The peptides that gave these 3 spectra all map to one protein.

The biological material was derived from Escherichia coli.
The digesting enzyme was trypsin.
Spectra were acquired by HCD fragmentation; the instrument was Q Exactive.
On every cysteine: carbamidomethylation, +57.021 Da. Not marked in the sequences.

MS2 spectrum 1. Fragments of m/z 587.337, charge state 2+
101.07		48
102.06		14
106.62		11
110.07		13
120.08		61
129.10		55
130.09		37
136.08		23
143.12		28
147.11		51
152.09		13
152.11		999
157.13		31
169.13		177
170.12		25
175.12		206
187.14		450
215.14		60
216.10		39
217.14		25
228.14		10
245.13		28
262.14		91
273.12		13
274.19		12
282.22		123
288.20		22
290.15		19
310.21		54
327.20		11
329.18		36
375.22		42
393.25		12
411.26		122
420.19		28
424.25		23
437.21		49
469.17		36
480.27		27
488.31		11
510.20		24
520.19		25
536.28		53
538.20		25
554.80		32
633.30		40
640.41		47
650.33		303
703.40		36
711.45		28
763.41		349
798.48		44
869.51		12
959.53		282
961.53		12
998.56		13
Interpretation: TLK[Crotonyl]INVFDR
Conf.: high, 99%
Matched peaks:
187.14  a2
763.41  y6
650.33  y5
959.53  y7
175.12  y1
282.22  internal LK[Crotonyl]-CO
411.26  b3
120.08  F immonium
215.14  b2
310.21  internal LK[Crotonyl]
536.28  y4
437.21  y3
633.30  y5-NH3
420.19  y3-NH3
480.27  y7++
424.25  internal K[Crotonyl]IN
290.15  y2
273.12  y2-NH3
393.25  b3-H2O
327.20  internal INV
228.14  internal IN

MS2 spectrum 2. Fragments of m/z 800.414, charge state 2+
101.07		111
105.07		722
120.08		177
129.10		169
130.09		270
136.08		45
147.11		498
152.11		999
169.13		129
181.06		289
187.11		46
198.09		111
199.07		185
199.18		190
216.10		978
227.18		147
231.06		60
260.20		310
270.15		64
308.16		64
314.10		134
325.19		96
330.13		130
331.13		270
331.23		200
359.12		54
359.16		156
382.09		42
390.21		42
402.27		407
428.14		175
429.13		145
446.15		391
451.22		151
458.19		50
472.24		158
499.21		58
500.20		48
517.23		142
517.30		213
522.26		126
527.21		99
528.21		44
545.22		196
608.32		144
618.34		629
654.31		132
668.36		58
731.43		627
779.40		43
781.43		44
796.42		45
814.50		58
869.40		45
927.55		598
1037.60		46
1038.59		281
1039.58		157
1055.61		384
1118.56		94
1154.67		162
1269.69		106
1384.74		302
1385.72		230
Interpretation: SQDDVQK[Crotonyl]LTDAAIK
Conf.: high, 99%
Matched peaks:
216.10  b2
618.34  y6
731.43  y7
927.55  y8
147.11  y1
402.27  y4
446.15  b4
1055.61  y9
260.20  y2
1384.74  y12
1038.59  y9-NH3
130.09  y1-NH3
331.13  b3
517.30  y5
331.23  y3
545.22  b5
199.07  b2-NH3
428.14  b4-H2O
129.10  y1-H2O
1154.67  y10
359.16  internal TDAA
429.13  b4-NH3
517.23  a5
314.10  b3-NH3
330.13  internal DDV
198.09  b2-H2O
101.07  Q immonium
527.21  b5-H2O
325.19  internal QK[Crotonyl]
231.06  internal DD
359.12  internal QDD
458.19  internal QDDV
1037.60  y9-H2O
869.40  b7

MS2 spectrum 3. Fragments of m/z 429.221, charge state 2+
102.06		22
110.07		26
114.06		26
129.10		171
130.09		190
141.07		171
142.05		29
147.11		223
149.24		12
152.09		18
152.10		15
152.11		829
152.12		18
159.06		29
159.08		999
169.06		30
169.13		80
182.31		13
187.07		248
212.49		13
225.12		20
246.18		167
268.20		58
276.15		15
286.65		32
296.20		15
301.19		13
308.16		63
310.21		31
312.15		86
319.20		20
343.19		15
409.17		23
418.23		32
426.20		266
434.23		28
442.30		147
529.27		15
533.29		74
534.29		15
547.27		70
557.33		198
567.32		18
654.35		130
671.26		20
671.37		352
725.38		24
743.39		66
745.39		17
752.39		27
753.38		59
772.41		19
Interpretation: DANDK[Crotonyl]VK
Conf.: high, 99%
Matched peaks:
159.08  a2
671.37  y5
426.20  internal NDK[Crotonyl]
187.07  b2
147.11  y1
557.33  y4
130.09  y1-NH3
129.10  y1-H2O
246.18  y2
442.30  y3
654.35  y5-NH3
312.15  internal DK[Crotonyl]
268.20  internal K[Crotonyl]V-CO
169.06  b2-H2O
725.38  y6-NH3
296.20  internal K[Crotonyl]V

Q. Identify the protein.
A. Ribosome-recycling factor (frr, P0A807).

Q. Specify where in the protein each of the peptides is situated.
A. TLKINVFDR (64-72), DANDKVK (134-140), SQDDVQKLTDAAIK (156-169).

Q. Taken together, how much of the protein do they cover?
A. covered=30; length=185 residues; coverage=16%